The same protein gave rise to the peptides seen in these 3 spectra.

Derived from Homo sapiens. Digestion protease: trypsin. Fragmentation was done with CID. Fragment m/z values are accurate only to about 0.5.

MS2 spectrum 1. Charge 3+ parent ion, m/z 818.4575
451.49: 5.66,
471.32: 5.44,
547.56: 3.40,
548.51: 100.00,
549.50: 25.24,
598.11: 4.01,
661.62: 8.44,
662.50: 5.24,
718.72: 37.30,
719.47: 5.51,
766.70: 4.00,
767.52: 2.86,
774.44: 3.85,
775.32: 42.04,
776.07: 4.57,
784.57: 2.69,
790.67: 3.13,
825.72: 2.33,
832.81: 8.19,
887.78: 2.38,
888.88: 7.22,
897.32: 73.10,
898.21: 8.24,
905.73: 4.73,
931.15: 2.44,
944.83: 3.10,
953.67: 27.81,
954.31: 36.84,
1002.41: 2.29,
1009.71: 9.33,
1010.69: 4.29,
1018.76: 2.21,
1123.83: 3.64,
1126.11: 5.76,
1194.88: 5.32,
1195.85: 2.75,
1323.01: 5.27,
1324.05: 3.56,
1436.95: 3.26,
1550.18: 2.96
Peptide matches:
  [TMTpro]-NNYEALNAQLLDELPK[TMTpro], probability 99%
Peak annotations: 451.49 = y1; 548.51 = y2; 549.50 = y2 M+1; 598.11 = b8^2; 661.62 = y3; 718.72 = b10^2; 775.32 = b11^2; 790.67 = y4; 825.72 = b4; 832.81 = b12^2; 897.32 = b13^2; 905.73 = y5; 944.83 = b14-H2O^2; 953.67 = b14^2; 1002.41 = b15^2; 1009.71 = b6; 1010.69 = b6 M+1; 1018.76 = y6; 1123.83 = b7; 1194.88 = b8; 1195.85 = b8 M+1

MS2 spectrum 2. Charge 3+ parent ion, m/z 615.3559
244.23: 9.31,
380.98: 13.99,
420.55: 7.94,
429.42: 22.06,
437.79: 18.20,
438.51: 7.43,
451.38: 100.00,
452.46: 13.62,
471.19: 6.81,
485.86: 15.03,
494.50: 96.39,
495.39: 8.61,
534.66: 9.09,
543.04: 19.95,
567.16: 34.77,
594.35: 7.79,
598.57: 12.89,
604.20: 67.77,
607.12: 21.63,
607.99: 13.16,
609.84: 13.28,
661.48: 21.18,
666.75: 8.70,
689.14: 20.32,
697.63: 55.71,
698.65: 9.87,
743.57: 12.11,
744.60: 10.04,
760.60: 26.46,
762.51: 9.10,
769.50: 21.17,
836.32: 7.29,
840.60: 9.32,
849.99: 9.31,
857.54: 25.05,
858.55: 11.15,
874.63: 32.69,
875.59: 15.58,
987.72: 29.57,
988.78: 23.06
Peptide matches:
  [TMTpro]-EINVNINEYK[TMTpro], probability 99%
Peak annotations: 380.98 = b4^2; 437.79 = b5^2; 451.38 = y1; 452.46 = y1 M+1; 485.86 = y5^2; 494.50 = b6^2; 543.04 = y6^2; 607.12 = b8-H2O^2; 609.84 = precursor-H2O^3; 661.48 = b3; 697.63 = b9^2; 743.57 = y3; 760.60 = b4; 840.60 = y4-NH3; 857.54 = y4; 858.55 = y4 M+1; 874.63 = b5; 875.59 = b5 M+1; 987.72 = b6; 988.78 = b6 M+1

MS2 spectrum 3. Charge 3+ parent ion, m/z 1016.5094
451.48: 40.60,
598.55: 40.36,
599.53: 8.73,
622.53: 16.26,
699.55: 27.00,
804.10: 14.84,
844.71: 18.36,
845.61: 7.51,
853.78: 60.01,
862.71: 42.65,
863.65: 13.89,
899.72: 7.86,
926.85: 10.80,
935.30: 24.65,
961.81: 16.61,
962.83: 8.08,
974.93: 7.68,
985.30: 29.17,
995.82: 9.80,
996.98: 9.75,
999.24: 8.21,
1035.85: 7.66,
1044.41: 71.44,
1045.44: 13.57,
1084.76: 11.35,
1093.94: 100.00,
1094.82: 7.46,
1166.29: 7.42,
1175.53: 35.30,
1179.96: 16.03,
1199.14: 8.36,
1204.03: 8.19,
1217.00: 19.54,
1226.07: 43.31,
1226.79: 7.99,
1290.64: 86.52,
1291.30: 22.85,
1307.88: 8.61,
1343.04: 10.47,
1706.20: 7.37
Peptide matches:
  [TMTpro]-STEPDGSEAEGNQVYFAVYTFK[TMTpro], probability 99%
Peak annotations: 451.48 = y1; 598.55 = y2; 599.53 = y2 M+1; 622.53 = b3; 699.55 = y3; 804.10 = b13^2; 844.71 = y4-H2O or b14-H2O^2; 853.78 = b14^2; 862.71 = y4; 935.30 = b15^2; 961.81 = y5; 962.83 = y5 M+1; 1035.85 = y15^2; 1044.41 = b17^2; 1084.76 = b18-H2O^2; 1093.94 = b18^2; 1166.29 = b19-H2O^2; 1175.53 = b19^2; 1179.96 = y7; 1217.00 = b20-H2O^2; 1226.07 = b20^2; 1307.88 = b10; 1343.04 = y8

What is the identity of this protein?
Dynamin-binding protein (DNMBP, Q6XZF7).